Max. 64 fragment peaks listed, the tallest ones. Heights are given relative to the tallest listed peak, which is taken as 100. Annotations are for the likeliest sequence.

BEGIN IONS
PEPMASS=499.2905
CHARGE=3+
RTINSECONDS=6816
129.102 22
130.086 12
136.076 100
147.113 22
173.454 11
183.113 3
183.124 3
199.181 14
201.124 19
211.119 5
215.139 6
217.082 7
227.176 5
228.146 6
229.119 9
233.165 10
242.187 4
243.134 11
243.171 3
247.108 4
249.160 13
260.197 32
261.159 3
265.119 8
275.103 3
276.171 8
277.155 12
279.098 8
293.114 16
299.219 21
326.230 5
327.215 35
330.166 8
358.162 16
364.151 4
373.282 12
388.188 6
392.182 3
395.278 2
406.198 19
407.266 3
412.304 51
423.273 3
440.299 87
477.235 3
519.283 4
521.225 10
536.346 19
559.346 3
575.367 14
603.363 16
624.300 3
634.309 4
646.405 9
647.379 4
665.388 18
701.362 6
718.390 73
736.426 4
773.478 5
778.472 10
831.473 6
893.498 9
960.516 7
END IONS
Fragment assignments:
129.102: y1-H2O
130.086: y1-NH3
136.076: immonium Y
147.113: y1
199.181: internal LL-CO
201.124: internal DL-CO
211.119: b2-NH3
215.139: internal LE-CO
227.176: internal LL
228.146: b2
229.119: internal DL
242.187: y2-H2O
243.134: internal LE
243.171: y2-NH3
249.160: internal LY-CO
260.197: y2
265.119: internal EY-CO
275.103: internal EY-H2O
277.155: internal LY
279.098: internal YD
293.114: internal EY
299.219: a3
327.215: b3
358.162: internal DLE
373.282: y3
388.188: internal LEY-H2O
392.182: internal LYD
406.198: internal LEY
412.304: a4
423.273: b4-NH3
440.299: b4
519.283: internal LEYL
521.225: internal YDLE
536.346: y4
575.367: a5
603.363: b5
647.379: y5-H2O
665.388: y5
701.362: b6-NH3
718.390: b6
778.472: y6
831.473: b7
893.498: y7
960.516: b8
Putative peptide: RAVLYDLEYLLK - near certain
Formula: C71H114N16O19 | Calculated monoisotopic mass: 1494.8446 Da | Explained intensity: 89% | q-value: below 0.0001 | Protein's organism: Fusobacterium nucleatum | Measured neutral mass: 1494.850 Da | Stretches of unproven order: R1-A2

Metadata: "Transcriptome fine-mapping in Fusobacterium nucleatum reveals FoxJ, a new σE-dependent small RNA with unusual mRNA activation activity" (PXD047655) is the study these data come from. The sample was prepared from Fusobacterium nucleatum subsp. nucleatum ATCC 23726. Conditions of this sample: strain: ATCC 23726; material: cells; genome: NZ_CP028109.1. The proteins had been digested by trypsin. Mass spectrometer Orbitrap Fusion, fragmentation HCD.